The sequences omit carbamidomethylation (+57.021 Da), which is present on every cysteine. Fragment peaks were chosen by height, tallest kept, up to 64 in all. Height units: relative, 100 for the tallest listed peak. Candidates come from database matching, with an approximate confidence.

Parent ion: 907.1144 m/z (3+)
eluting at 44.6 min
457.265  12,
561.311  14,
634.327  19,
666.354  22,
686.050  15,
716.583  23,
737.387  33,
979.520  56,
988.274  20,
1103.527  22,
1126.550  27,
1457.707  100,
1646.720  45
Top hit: NTALAYLASLEDPAYM[+15.9949]ELALNEYK
How sure: good
Other possibilities: none close
Modifications: oxidation on M16
Molecular formula: C122H187N27O41S
Matched intensity: 63%
Bonds covered: 6 of 23
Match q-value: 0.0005
Order not fixed by the main ion series: N1-Y6, L7-D12, P13-Y15, E17-L18, L20-K24
Interpreted peaks: 634.327: b6; 666.354: y5; 737.387: y6; 979.520: y8; 1126.550: y9; 1457.707: y12

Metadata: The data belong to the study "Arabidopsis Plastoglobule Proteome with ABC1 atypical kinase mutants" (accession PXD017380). This sample is of Arabidopsis thaliana origin. Digestion enzyme: trypsin. The instrument used was Q Exactive.